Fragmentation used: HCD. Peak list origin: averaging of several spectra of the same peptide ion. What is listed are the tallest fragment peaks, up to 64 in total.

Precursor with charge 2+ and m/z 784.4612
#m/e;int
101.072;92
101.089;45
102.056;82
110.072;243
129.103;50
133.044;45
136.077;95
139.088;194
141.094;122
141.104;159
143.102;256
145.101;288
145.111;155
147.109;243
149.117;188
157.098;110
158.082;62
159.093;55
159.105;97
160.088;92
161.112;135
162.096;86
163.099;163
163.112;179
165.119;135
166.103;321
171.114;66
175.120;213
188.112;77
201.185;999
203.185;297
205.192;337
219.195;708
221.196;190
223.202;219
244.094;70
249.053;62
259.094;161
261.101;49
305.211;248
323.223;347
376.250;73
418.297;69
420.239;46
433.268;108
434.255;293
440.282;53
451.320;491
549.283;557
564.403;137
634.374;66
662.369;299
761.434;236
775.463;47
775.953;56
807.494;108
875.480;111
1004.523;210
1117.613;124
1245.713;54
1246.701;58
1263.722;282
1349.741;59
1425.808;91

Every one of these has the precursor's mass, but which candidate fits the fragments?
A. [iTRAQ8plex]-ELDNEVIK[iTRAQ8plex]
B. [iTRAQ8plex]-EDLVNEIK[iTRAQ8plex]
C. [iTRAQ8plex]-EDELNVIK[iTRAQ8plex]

B, sequence [iTRAQ8plex]-EDLVNEIK[iTRAQ8plex]. Matched b and y ions per candidate: 6 for A, 10 for B and 6 for C.

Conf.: 99%
Ions assigned:
* 451.320 = y1
* 564.403 = y2
* 807.494 = y4
* 434.255 = b1
* 549.283 = b2
* 662.369 = b3
* 761.434 = b4
* 875.480 = b5
* 1004.523 = b6
* 1117.613 = b7
* 634.374 = a3
* 775.463 = precursor-H2O^2
* 775.953 = precursor-NH3^2
* 102.056 = imm E
* 305.211 = cleaved tag